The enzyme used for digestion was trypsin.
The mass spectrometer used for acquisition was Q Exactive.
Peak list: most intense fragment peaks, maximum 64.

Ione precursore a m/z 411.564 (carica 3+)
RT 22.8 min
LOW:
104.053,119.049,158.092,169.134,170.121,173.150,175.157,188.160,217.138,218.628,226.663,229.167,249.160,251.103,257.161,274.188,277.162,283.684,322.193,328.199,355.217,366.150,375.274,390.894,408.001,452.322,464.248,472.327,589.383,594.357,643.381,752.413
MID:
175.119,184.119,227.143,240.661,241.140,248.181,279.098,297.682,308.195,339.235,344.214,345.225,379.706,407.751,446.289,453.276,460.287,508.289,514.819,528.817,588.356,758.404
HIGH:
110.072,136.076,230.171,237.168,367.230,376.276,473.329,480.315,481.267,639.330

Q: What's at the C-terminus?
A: R, arginine.

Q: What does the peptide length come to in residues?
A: It contains 8 residues.

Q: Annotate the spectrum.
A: 175.119 [y1] | 274.188 [y2] | 345.225 [y3] | 508.289 [y4] | 639.330 [y5] | 752.413 [y6] | 344.214 [b1] | 241.140 [b2(2+)] | 594.357 [b3] | 297.682 [b3(2+)] | 158.092 [y1-17] | 257.161 [y2-17] | 328.199 [y3-17] | 464.248 [b2-17] | 453.276 [a2] | 366.150 [internal MYA] | 104.053 [Imm-M] | 110.072 [Imm-H] | 136.076 [Imm-Y] | 230.171 [intact tag]

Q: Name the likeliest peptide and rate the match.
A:
#1 [+229.1629]-NHLMYAVR, secure

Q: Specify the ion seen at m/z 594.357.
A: m/z 594.357 is assigned as b3, that is, the first 3 residues (NHL), charge 1+.

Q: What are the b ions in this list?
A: b1, b2 and b3.

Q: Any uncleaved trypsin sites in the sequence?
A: No, none.

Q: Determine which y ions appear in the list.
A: y1, y2, y3, y4, y5 and y6.